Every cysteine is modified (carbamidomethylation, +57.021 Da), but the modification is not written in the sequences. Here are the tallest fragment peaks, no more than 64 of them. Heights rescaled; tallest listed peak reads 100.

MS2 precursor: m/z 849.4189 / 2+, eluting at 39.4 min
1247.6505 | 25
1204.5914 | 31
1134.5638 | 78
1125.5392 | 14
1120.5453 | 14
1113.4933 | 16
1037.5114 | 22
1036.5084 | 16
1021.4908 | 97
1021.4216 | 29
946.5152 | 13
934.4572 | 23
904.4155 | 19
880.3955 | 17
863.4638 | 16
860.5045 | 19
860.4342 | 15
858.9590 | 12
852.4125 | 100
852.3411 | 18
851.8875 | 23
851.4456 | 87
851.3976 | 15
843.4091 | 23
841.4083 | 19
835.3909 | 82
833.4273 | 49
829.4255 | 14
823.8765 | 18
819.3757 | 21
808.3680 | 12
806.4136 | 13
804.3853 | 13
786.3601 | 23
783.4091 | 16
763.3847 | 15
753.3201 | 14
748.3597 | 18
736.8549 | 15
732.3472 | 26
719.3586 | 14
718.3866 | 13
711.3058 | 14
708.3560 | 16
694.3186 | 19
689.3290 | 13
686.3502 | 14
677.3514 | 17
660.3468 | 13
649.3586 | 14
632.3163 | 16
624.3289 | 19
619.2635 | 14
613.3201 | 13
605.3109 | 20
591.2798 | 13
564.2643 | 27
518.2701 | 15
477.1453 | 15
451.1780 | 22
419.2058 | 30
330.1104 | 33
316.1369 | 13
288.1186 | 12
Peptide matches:
#1 TGEYLLSVSQDQTTR 99%
Mods: none; Precursor mass error: -2.1 ppm; Explained intensity: 30%; Backbone bonds with an ion: 7 of 14; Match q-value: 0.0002; Neutral mass: 1696.823 Da
Ion assignments:
1247.6505 | 25 <y11+>
1204.5914 | 31 <unknown>
1134.5638 | 78 <y10+>
1125.5392 | 14 <unknown>
1120.5453 | 14 <unknown>
1113.4933 | 16 <unknown>
1037.5114 | 22 <unknown>
1036.5084 | 16 <unknown>
1021.4908 | 97 <y9+>
1021.4216 | 29 <unknown>
946.5152 | 13 <unknown>
934.4572 | 23 <y8+>
904.4155 | 19 <unknown>
880.3955 | 17 <unknown>
863.4638 | 16 <b8+>
860.5045 | 19 <unknown>
860.4342 | 15 <unknown>
858.9590 | 12 <unknown>
852.4125 | 100 <unknown>
852.3411 | 18 <unknown>
851.8875 | 23 <unknown>
851.4456 | 87 <unknown>
851.3976 | 15 <unknown>
843.4091 | 23 <unknown>
841.4083 | 19 <unknown>
835.3909 | 82 <y7+>
833.4273 | 49 <unknown>
829.4255 | 14 <unknown>
823.8765 | 18 <unknown>
819.3757 | 21 <unknown>
808.3680 | 12 <unknown>
806.4136 | 13 <unknown>
804.3853 | 13 <unknown>
786.3601 | 23 <unknown>
783.4091 | 16 <unknown>
763.3847 | 15 <unknown>
753.3201 | 14 <unknown>
748.3597 | 18 <y6+>
736.8549 | 15 <unknown>
732.3472 | 26 <unknown>
719.3586 | 14 <unknown>
718.3866 | 13 <unknown>
711.3058 | 14 <unknown>
708.3560 | 16 <unknown>
694.3186 | 19 <unknown>
689.3290 | 13 <unknown>
686.3502 | 14 <unknown>
677.3514 | 17 <b6+>
660.3468 | 13 <unknown>
649.3586 | 14 <a6+>
632.3163 | 16 <unknown>
624.3289 | 19 <y11++>
619.2635 | 14 <unknown>
613.3201 | 13 <unknown>
605.3109 | 20 <unknown>
591.2798 | 13 <unknown>
564.2643 | 27 <b5+>
518.2701 | 15 <unknown>
477.1453 | 15 <unknown>
451.1780 | 22 <b4+>
419.2058 | 30 <unknown>
330.1104 | 33 <unknown>
316.1369 | 13 <unknown>
288.1186 | 12 <b3+>

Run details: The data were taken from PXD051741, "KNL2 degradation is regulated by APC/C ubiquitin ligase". Sample species: Arabidopsis thaliana. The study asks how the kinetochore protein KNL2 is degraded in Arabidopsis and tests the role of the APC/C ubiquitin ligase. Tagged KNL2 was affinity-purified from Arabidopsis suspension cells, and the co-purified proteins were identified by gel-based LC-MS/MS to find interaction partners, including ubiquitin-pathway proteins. Recorded for this sample: extract: IgG bead affinity purification, in-gel tryptic digest. Digestion: trypsin. MS/MS acquired on maXis.